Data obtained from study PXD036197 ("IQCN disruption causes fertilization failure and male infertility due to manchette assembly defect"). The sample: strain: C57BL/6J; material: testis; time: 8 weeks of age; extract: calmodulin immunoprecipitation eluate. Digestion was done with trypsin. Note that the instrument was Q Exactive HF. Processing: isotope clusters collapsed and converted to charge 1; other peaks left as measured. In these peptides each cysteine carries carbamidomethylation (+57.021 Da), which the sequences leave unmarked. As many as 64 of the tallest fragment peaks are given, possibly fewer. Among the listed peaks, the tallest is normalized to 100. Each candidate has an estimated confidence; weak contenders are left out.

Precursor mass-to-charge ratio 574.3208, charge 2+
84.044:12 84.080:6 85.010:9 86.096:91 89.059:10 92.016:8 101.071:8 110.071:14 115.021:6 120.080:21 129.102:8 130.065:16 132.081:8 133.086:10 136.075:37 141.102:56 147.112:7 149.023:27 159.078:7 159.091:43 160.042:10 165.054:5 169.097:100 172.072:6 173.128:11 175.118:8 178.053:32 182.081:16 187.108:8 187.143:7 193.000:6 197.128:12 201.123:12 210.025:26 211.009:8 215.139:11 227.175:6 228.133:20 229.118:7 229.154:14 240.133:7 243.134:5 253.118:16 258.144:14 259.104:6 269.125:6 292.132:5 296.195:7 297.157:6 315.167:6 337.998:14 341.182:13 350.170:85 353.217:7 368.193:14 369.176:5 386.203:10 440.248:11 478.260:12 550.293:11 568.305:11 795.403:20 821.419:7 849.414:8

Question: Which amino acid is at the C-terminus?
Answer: It is tyrosine (Y).

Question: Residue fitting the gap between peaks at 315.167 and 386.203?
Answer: The gap is 71.036, which matches alanine (A), residue mass 71.037.

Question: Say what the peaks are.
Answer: 86.096 imm. L/I, 350.170 y3, 136.075 imm. Y, 228.133 b2, 253.118 y2, 182.081 y1, 368.193 b4-H2O, 258.144 internal-SAV, 84.044 imm. Q-NH3, 386.203 b4, 101.071 imm. Q, 240.133 internal-SAV-H2O, 315.167 b3, 297.157 b3-H2O, 369.176 b4-NH3

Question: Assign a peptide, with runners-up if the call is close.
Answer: VQSAVITVPAY, 0.99

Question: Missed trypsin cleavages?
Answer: The peptide contains none.

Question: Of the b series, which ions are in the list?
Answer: b2, b3 and b4.

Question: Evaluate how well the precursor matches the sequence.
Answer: Against the calculated m/z of 574.3215, the error is -1.2 ppm.